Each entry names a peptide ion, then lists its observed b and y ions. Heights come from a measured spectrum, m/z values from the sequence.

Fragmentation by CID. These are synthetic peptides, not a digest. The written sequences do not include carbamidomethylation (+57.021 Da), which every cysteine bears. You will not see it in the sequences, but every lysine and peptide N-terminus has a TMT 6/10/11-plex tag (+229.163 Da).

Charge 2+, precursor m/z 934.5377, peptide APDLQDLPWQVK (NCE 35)
869.457  999 "b6"; 999.619  799 "y6"; 886.535  749 "y5"; 513.287  430 "b3"
982.541  420 "b7"; 1355.788  380 "y9"; 1567.868  320 "y11"; 376.276  170 "y1"
475.344  130 "y2"; 301.207  120 "b1"; 1114.646  120 "y7"; 1492.800  120 "b11"
603.403  110 "y3"; 754.430  100 "b5"; 784.438  100 "y11(2+)"; 1393.731  100 "b10"
1242.704  80 "y8"; 626.371  60 "b4"; 789.482  60 "y4"; 1265.673  60 "b9"
1079.593  20 "b8"; 1470.815  10 "y10"

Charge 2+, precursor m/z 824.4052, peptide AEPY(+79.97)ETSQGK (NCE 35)
1218.561  999 "y8"; 430.250  779 "b2"; 770.332  290 "b4"; 749.435  230 "y5"
301.207  150 "b1"; 376.276  120 "y1"; 433.297  120 "y2"; 648.388  110 "y4"
561.356  100 "y3"; 899.375  100 "b5"; 609.784  70 "y8(2+)"; 878.478  60 "y6"
1121.508  60 "y7"; 1215.513  50 "b8"; 674.305  40 "y9(2+)"; 1272.535  40 "b9"
1000.423  20 "b6"; 439.743  10 "y6(2+)"; 527.303  10 "b3"; 1087.455  10 "b7"
1347.603  10 "y9"

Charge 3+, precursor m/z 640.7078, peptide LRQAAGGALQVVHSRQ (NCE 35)
598.359  999 "b10(2+)"; 626.337  400 "y5"; 887.523  240 "b15(2+)"; 534.330  200 "b9(2+)"
697.427  200 "b12(2+)"; 527.268  180 "y4"; 725.405  180 "y6"; 883.531  180 "b7"
647.893  170 "b11(2+)"; 477.788  160 "b8(2+)"; 853.464  150 "y7"; 627.414  100 "b3"
765.957  100 "b13(2+)"; 576.318  80 "y11(2+)"; 954.568  70 "b8"; 390.210  60 "y3"
1067.652  60 "b9"; 442.269  50 "b7(2+)"; 611.836  40 "y12(2+)"; 698.451  40 "b4"
809.473  40 "b14(2+)"; 264.138  30 "y4(2+)"; 483.778  30 "y8(2+)"; 499.355  30 "b2"
519.296  30 "y9(2+)"; 547.807  30 "y10(2+)"; 789.435  30 "y15(2+)"; 313.672  20 "y5(2+)"
363.206  20 "y6(2+)"; 385.248  20 "b5(2+)"; 769.488  20 "b5"; 966.548  20 "y8"
1195.711  20 "b10"; 1393.848  20 "b12"; 413.758  10 "b6(2+)"; 826.510  10 "b6"
1037.585  10 "y9"

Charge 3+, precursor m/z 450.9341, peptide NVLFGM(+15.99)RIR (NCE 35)
556.366  999 "b3"; 443.282  500 "b2"; 532.300  500 "b7(2+)"; 588.842  500 "b8(2+)"

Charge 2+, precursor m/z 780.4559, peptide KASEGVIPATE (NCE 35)
572.361  999 "b7(2+)"; 1143.714  939 "b7"; 515.818  430 "b6(2+)"; 417.198  320 "y4"
656.405  290 "b9(2+)"; 706.929  250 "b10(2+)"; 1030.630  190 "b6"; 466.284  100 "b5(2+)"
620.887  80 "b8(2+)"; 249.108  60 "y2"; 530.282  60 "y5"; 874.540  50 "b4"
658.465  20 "b2"; 686.372  20 "y7"; 745.497  20 "b3"; 931.561  20 "b5"
587.428  10 "b1"; 1311.804  10 "b9"

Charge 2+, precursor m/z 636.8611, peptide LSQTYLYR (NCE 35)
935.540  999 "b6"; 930.468  929 "y7"; 822.456  779 "b5"; 614.330  509 "y4"
1098.603  430 "b7"; 659.393  400 "b4"; 343.254  260 "b1"; 558.345  190 "b3"
715.377  170 "y5"; 843.436  160 "y6"; 430.286  130 "b2"; 451.266  60 "y3"
338.182  50 "y2"; 307.668  10 "y4(2+)"